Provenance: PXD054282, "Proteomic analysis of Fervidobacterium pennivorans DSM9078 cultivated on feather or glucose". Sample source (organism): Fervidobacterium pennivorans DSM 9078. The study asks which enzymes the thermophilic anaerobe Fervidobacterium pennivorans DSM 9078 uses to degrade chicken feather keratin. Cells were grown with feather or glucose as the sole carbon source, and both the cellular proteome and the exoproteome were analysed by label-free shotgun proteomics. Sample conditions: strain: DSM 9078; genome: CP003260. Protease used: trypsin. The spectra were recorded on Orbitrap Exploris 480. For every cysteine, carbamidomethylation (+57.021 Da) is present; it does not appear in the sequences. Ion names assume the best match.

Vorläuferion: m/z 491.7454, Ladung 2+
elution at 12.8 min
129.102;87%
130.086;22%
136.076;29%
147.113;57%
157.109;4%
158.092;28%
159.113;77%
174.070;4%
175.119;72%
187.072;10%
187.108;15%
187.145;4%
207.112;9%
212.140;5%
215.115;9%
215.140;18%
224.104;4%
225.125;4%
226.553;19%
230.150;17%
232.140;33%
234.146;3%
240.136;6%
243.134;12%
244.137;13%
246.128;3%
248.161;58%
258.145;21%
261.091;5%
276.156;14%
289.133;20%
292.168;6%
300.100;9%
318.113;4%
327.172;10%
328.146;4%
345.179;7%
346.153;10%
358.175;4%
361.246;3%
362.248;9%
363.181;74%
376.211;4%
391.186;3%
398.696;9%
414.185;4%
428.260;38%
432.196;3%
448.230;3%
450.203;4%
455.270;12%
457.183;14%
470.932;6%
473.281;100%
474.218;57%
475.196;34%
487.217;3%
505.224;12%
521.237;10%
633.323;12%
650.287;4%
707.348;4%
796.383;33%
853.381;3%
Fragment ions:
- y1 +K, 147.11
- y2 +E, 276.16
- y3 +D, 391.19
- y4 +N, 505.22
- y5 +K, 633.32
- y6 +Y, 796.38
- y6++, 398.70
- y7++ +V, 448.23
- b2 +SV, 187.11
- y1-H2O, 129.10
- y1-NH3, 130.09
- y2-H2O, 258.15
- y4-H2O, 487.22
- a2, 159.11
- internal KND, 358.18
- internal YKND, 521.24
- immonium Y, 136.08
Peptide call: SVYKNDEK
P(correct): 99%
PTMs: none | Monoisotopic mass: 981.4767 Da | Mass error: -0.5 ppm | Matched intensity: 35% | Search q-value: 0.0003 | Source protein: Glycogen synthase (glgA, H9UAQ9) | Protein positions: 152-159 | Taxon: Fervidobacterium pennivorans | Residues the ladder does not order: none